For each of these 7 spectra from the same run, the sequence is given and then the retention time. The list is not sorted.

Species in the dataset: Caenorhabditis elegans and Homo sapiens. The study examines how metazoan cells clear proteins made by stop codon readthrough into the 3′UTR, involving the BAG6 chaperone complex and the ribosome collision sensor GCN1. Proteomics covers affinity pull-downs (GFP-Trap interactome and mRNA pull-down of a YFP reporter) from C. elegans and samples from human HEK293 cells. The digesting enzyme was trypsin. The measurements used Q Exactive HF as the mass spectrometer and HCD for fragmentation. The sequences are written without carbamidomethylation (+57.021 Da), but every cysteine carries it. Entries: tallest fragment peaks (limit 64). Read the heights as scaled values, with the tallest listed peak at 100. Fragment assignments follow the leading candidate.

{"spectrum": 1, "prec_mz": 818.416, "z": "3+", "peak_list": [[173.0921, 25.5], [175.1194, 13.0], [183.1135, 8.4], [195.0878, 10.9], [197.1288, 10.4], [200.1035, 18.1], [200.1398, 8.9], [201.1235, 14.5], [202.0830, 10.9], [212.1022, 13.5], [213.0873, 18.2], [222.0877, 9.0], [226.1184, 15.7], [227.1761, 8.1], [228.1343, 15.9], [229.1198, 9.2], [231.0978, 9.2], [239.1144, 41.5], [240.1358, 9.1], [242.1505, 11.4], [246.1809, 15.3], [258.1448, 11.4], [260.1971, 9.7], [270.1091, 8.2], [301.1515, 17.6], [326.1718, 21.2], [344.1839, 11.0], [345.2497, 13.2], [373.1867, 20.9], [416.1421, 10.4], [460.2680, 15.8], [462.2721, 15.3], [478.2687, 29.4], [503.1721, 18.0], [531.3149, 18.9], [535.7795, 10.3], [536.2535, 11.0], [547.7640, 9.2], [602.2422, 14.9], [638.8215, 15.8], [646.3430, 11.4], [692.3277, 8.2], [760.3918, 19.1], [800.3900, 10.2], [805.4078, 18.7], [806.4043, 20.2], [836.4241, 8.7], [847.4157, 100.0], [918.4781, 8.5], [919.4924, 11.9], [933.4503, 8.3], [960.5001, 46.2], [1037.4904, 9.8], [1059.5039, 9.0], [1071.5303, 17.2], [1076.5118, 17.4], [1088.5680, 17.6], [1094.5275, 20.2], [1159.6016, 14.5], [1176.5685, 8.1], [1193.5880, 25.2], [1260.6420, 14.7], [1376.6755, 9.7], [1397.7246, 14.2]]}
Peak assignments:
- 847.4157: y8
- 960.5001: y9
- 173.0921: int TA
- 1193.5880: b11
- 326.1718: b3-H2O
- 1094.5275: b10
- 760.3918: y7
- 531.3149: y5
- 213.0873: b2-H2O
- 200.1035: int AQ
- 1088.5680: y10
- 301.1515: int TAQ
- 1076.5118: b10-H2O
- 1071.5303: y10-NH3
- 460.2680: y4
- 638.8215: b12-H2O 2+
- 246.1809: y2
- 1260.6420: y12
- 1159.6016: y11
- 201.1235: int VT
- 345.2497: y3
- 242.1505: int LQ
- 258.1448: int GVT
- 646.3430: y6
- 344.1839: b3
- 202.0830: int NS
- 416.1421: int NDAD
- 535.7795: y10-H2O 2+
- 800.3900: y16-H2O 2+
- 1037.4904: b9
- 231.0978: b2
- 547.7640: b10 2+
- 240.1358: int GVT-H2O
- 836.4241: b7
- 183.1135: int VT-H2O
- 933.4503: b8-NH3
- 227.1761: int LL
- 1176.5685: b11-NH3
Proposed peptide: ETLLQHNNSGVTAQISNDADVVK
Confidence: 99%
Eluted at 99.4 min

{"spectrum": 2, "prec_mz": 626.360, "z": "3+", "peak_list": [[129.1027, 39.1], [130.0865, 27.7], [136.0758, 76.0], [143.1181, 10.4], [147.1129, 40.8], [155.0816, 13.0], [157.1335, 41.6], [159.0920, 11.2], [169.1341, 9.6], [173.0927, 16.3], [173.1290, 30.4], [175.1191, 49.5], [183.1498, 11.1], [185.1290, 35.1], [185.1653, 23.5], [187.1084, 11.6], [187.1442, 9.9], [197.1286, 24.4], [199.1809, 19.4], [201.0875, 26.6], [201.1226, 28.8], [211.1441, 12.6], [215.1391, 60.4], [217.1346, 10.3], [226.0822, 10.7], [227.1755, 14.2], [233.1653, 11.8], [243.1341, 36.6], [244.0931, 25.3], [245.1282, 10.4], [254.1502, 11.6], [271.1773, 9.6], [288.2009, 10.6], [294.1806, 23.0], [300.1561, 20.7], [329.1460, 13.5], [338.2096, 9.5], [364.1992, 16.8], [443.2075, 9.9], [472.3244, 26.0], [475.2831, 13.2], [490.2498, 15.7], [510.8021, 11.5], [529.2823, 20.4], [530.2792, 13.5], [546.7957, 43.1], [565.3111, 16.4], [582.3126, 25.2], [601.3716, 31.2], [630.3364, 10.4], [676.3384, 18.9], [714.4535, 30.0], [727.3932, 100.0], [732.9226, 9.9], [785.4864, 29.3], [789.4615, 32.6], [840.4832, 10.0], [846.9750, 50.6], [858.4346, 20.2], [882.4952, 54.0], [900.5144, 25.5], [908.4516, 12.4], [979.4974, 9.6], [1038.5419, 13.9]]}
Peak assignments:
- 882.4952: y16 2+
- 846.9750: y15 2+
- 175.1191: y1
- 546.7957: b10 2+
- 157.1335: a2
- 185.1290: b2
- 789.4615: y14 2+
- 601.3716: y5
- 714.4535: y6
- 785.4864: y7
- 472.3244: y4
- 900.5144: y8
- 582.3126: b11 2+
- 300.1561: b3
- 288.2009: y2
- 630.3364: b12-NH3 2+
- 732.9226: y13 2+
- 271.1773: y2-NH3
Proposed peptide: LADLLRGTHDALEIAIR
Confidence: 99%
Eluted at 136.2 min

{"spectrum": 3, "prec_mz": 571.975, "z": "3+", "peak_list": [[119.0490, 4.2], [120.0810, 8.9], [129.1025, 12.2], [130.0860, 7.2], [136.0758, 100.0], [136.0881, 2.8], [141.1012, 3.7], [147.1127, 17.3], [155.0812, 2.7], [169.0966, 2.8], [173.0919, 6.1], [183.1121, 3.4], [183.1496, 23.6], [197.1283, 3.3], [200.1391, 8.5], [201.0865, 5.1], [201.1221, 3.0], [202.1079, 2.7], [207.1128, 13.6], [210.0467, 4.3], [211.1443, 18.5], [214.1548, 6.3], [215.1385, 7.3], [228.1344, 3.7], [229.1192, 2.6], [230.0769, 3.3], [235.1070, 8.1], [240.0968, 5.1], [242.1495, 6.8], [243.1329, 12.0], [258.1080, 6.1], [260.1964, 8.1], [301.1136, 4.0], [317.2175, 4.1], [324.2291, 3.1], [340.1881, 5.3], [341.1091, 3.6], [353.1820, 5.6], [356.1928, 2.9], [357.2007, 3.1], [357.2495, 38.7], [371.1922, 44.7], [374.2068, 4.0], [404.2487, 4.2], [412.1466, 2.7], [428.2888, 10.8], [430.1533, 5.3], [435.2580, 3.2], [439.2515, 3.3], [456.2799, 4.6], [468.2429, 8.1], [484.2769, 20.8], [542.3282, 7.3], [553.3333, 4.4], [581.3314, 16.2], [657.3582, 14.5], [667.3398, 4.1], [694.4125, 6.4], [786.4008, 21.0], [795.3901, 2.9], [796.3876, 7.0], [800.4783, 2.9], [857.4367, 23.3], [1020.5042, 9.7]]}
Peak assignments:
- 136.0758: immonium Y
- 371.1922: b3
- 357.2495: y3
- 183.1496: int LP-CO
- 857.4367: y8
- 786.4008: y7
- 484.2769: b4
- 211.1443: int LP
- 147.1127: y1
- 581.3314: b5
- 657.3582: y6
- 207.1128: int YA-CO
- 129.1025: y1-H2O
- 243.1329: b2
- 428.2888: y4
- 1020.5042: y9
- 260.1964: y2
- 235.1070: int YA
- 468.2429: int EQLP
- 542.3282: y5
- 215.1385: a2
- 130.0860: y1-NH3
- 242.1495: int QL
- 694.4125: b6
- 214.1548: int QL-CO
- 173.0919: int AE-CO
- 258.1080: int EQ
- 353.1820: b3-H2O
- 201.0865: int AE
- 240.0968: int EQ-H2O
- 456.2799: a4
- 553.3333: a5
- 374.2068: int PIY
- 301.1136: int DNA
- 141.1012: int AP-CO
- 230.0769: int DN
- 324.2291: int LPI
- 169.0966: int AP
Proposed peptide: IEQLPIYAEDNAPLK
Confidence: 99%
Looks chimeric with: NIQAEEMVEFDSGIK [z=3] - b2 228.1344, y3 317.2175, b3 356.1928, y4 404.2487, y7 795.3901
Eluted at 120.7 min

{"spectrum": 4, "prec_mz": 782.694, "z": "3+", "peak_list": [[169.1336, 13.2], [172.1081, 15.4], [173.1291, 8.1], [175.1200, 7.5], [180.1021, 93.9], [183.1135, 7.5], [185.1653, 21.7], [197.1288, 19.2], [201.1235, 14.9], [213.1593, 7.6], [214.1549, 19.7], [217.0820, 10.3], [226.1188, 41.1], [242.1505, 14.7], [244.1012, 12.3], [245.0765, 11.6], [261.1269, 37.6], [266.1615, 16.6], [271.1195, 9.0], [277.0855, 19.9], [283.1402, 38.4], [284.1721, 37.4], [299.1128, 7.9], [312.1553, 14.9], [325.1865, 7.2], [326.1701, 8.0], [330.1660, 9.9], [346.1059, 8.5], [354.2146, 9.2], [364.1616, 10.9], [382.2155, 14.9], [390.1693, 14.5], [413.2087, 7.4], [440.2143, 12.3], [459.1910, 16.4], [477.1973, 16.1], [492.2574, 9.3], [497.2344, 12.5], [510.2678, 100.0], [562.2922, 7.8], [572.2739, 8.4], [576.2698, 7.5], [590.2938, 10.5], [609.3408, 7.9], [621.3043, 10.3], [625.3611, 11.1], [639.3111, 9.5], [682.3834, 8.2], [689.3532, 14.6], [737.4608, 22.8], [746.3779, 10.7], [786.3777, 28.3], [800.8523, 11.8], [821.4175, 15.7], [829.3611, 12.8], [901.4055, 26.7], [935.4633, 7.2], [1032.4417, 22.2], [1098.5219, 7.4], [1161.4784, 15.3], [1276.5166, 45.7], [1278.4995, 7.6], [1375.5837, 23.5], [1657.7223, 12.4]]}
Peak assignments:
- 510.2678: y4
- 1276.5166: y10
- 226.1188: int PQ
- 283.1402: int GPQ
- 261.1269: b2
- 284.1721: y2
- 786.3777: y6
- 901.4055: y7
- 1375.5837: y11
- 1032.4417: y8
- 185.1653: int LV-CO
- 277.0855: int M[Oxidation]E
- 197.1288: b2-CH4SO
- 266.1615: y2-H2O
- 459.1910: b4-H2O
- 477.1973: b4
- 1161.4784: y9
- 312.1553: int ESL-H2O
- 201.1235: int SL
- 689.3532: b6
- 390.1693: b3
- 829.3611: y14 2+
- 1657.7223: y14
- 440.2143: int PQVD
- 800.8523: y13 2+
- 245.0765: int DE
- 364.1616: int PEH
- 746.3779: b7
- 217.0820: int ES
- 621.3043: y5-H2O
- 330.1660: int ESL
- 639.3111: y5
- 492.2574: y4-H2O
- 572.2739: b5-H2O
- 173.1291: int SL-CO
- 326.1701: b3-CH4SO
- 213.1593: int LV
- 183.1135: int SL-H2O
- 325.1865: int PQV
Proposed peptide: LM[Oxidation]ESLVGPQVDEMDFEPEHK
Confidence: 99%
Eluted at 121.0 min

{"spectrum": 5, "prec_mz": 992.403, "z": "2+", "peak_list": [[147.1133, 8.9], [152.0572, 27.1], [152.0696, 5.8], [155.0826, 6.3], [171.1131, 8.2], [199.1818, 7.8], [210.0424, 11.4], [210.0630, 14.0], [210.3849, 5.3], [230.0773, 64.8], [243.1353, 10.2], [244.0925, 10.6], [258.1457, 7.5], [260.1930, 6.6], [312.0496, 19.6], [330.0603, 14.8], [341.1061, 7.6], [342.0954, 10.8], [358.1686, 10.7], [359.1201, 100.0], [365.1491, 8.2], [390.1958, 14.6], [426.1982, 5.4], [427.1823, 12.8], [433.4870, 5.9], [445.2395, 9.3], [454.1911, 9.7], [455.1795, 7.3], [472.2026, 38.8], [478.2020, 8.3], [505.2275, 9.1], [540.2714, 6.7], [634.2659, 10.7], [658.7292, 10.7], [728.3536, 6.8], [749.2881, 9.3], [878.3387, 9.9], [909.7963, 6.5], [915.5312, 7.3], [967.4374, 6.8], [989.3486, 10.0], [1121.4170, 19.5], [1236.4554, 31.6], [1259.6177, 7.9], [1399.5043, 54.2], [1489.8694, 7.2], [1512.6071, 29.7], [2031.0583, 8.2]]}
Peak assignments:
- 359.1201: b3
- 230.0773: b2
- 1399.5043: y11
- 472.2026: b4
- 1236.4554: y10
- 1512.6071: y12
- 1121.4170: y9
- 390.1958: y3
- 342.0954: b3-NH3
- 634.2659: y5
- 244.0925: int DQ
- 243.1353: int EL
- 878.3387: y7
- 454.1911: b4-H2O
- 749.2881: y6
- 505.2275: y4
- 147.1133: y1
- 341.1061: b3-H2O
- 258.1457: y2-H2O
- 455.1795: b4-NH3
Proposed peptide: NDELLYDDQEDEDNEK
Confidence: 99%
Eluted at 68.7 min

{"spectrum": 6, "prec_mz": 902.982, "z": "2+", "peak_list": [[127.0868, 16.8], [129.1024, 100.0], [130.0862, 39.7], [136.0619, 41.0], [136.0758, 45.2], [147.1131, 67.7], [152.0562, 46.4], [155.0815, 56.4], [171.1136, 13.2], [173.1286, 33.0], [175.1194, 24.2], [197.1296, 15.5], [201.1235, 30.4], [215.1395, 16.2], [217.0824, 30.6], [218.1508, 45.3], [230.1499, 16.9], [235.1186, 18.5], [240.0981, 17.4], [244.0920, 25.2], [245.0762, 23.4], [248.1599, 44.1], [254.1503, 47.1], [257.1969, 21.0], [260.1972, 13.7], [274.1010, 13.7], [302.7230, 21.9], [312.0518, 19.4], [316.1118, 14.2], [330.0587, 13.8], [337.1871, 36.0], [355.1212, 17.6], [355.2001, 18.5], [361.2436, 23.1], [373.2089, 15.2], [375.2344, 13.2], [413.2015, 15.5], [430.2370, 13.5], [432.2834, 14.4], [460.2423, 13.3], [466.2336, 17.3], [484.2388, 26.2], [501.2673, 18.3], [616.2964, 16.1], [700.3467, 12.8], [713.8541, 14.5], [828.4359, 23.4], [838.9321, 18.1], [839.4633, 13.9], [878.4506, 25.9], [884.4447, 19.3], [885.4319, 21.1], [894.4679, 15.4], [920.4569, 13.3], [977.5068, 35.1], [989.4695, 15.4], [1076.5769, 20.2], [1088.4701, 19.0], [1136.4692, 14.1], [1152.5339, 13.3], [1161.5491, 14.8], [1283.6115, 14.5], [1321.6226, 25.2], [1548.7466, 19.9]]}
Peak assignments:
- 129.1024: y1-H2O
- 147.1131: y1
- 248.1599: y2
- 130.0862: y1-NH3
- 977.5068: y9
- 484.2388: b4-NH3
- 878.4506: y8
- 828.4359: b7
- 361.2436: y3
- 257.1969: b2
- 1076.5769: y10
- 1548.7466: y14
- 501.2673: b4
- 838.9321: y15 2+
- 230.1499: y2-H2O
- 616.2964: b5
- 894.4679: parent-NH3 2+
- 713.8541: b13-H2O 2+
- 432.2834: y4
Proposed peptide: KKEDDLVVDETTALTK
Confidence: 99%
Eluted at 79.5 min

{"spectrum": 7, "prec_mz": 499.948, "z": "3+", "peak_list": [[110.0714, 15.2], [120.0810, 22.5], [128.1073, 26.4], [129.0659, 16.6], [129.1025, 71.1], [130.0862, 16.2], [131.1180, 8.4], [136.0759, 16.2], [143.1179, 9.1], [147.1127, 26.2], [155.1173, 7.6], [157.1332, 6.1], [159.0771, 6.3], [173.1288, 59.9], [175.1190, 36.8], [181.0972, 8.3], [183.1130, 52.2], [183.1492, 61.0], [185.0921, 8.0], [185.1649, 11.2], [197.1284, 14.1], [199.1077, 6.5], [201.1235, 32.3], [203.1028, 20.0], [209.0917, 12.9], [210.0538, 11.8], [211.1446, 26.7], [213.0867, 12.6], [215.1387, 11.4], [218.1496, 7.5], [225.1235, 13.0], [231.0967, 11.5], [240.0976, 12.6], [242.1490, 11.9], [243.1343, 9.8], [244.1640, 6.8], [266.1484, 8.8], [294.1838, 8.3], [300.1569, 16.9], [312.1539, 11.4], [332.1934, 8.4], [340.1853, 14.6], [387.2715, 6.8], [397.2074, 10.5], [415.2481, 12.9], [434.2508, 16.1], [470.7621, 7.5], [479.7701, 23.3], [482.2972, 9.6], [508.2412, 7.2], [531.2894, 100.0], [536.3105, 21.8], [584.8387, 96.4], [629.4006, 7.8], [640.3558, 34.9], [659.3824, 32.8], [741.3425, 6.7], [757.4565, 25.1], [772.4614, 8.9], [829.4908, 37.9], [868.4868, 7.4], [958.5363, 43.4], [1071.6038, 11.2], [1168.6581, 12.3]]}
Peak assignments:
- 531.2894: y5
- 584.8387: y11 2+
- 183.1492: int PI-CO
- 173.1288: a2
- 183.1130: b2-H2O
- 958.5363: y9
- 829.4908: y8
- 175.1190: y1
- 640.3558: y12-H2O 2+
- 659.3824: y6
- 201.1235: b2
- 211.1446: int PI
- 479.7701: y9 2+
- 536.3105: y10 2+
- 203.1028: int TE-CO
- 300.1569: int IEG
- 340.1853: int EPI
- 225.1235: int IE-H2O
- 415.2481: y8 2+
- 213.0867: int TE-H2O
- 1168.6581: y11
- 231.0967: int TE
- 215.1387: int IE-CO
- 312.1539: b3-H2O
- 397.2074: int PIEG
- 243.1343: int IE
- 772.4614: y7
- 266.1484: y5 2+
- 185.0921: int PS
- 470.7621: y9-H2O 2+
- 159.0771: int SA
Proposed peptide: VTEPIEGLKPSATR
Confidence: 99%
Eluted at 66.4 min